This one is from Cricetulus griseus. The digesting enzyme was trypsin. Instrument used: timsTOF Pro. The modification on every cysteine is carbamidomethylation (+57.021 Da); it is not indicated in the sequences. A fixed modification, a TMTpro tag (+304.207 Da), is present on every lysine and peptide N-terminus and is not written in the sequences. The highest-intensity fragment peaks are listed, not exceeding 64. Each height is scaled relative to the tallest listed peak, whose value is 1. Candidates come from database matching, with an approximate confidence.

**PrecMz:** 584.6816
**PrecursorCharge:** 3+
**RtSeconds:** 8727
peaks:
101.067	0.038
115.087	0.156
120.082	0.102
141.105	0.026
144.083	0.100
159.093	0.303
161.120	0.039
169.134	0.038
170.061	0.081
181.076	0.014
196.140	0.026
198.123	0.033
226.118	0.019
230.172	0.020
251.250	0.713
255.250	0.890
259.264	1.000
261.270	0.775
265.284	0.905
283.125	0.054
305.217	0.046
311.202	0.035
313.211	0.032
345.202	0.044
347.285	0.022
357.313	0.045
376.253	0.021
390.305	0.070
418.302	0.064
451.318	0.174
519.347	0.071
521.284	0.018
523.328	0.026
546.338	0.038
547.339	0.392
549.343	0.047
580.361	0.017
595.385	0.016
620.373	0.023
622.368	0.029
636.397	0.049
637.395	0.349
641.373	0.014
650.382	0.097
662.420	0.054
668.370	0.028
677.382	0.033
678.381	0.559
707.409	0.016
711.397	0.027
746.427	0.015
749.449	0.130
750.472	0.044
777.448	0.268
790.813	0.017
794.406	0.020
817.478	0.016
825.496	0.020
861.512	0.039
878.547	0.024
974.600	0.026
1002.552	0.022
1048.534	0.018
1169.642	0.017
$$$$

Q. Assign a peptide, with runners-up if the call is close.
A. LEMVPQIWK (very strong)

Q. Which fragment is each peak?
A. 678.381 -> b3, 547.339 -> b2, 637.395 -> y2, 159.093 -> imm W, 777.448 -> b4, 451.318 -> y1, 749.449 -> a4, 650.382 -> a3, 519.347 -> a2, 390.305 -> a1, 418.302 -> b1, 750.472 -> y3, 861.512 -> y4-NH3, 878.547 -> y4, 620.373 -> y2-NH3, 1002.552 -> b6

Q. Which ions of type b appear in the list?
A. b1, b2, b3, b4 and b6.

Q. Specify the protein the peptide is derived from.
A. Small ribosomal subunit protein mS39 (Ptcd3, A0A8C2LV87), residues 504 to 512; it is shared, with other genes numbering 1.

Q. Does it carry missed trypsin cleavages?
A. It has none.